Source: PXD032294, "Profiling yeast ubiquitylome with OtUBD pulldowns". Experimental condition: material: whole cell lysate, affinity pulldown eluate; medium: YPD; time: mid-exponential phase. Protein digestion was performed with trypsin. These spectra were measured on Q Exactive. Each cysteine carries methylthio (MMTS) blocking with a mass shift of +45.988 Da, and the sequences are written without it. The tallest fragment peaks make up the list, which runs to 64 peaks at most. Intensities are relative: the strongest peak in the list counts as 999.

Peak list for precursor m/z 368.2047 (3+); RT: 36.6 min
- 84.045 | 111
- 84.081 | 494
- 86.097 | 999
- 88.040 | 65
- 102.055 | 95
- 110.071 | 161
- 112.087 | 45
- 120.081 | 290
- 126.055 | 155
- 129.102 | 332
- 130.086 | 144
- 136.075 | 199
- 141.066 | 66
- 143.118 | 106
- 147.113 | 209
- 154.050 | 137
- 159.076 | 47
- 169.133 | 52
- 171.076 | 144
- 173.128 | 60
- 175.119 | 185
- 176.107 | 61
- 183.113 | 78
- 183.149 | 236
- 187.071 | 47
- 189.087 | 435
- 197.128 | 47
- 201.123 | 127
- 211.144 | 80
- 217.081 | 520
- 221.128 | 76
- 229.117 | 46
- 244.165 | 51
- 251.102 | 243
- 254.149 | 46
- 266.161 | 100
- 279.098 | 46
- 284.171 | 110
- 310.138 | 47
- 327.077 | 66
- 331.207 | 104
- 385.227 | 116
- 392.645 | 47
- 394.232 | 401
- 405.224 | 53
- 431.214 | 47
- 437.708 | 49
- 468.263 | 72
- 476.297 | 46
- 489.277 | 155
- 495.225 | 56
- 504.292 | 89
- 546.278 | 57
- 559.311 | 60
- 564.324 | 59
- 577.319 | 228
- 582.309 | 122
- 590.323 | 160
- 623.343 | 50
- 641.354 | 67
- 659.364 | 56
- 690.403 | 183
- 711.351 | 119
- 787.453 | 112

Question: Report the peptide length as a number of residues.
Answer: 10 amino acid residues.

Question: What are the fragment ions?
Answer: immonium E-H2O = 84.045, immonium K-NH3 = 84.081, immonium L/I = 86.097, immonium E = 102.055, immonium H = 110.071, y1-H2O = 129.102, y1-NH3 = 130.086, y1 = 147.113, a2 = 189.087, b2 = 217.081, y2-H2O = 266.161, y2 = 284.171, y7(2+) = 394.232, int. PLGH = 405.224, int. GHVH = 431.214, int. PLGHV = 504.292, y5 = 577.319, int. PLGHVH = 641.354, y6 = 690.403, y7 = 787.453

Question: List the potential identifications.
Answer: SEVPLGHVHK
Match probability: 99%

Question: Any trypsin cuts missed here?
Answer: No missed sites.

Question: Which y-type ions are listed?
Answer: y1, y2, y5, y6 and y7.